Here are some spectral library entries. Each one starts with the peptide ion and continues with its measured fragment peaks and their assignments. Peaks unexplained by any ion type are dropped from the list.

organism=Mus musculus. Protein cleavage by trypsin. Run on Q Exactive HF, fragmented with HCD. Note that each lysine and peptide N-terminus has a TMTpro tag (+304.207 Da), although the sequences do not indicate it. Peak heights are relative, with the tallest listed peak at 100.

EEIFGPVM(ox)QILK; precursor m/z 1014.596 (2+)
305.216 7 cleaved tag
434.259 39 b1
451.321 62 y1
535.309 11 a2
563.303 100 b2
564.407 47 y2
648.393 27 a3
676.387 78 b3
677.491 30 y3
788.524 9 y4-NH3
795.463 23 a4
823.457 46 b4
880.478 35 b5
888.588 12 y5-CH4SO
952.587 13 y5
982.594 13 prec-CH4SO++
1048.606 11 a7
1076.597 27 b7
1084.708 22 y7-CH4SO
1141.732 11 y8-CH4SO
1159.632 7 b8-CH4SO
1288.800 13 y9-CH4SO
Match confidence: 99%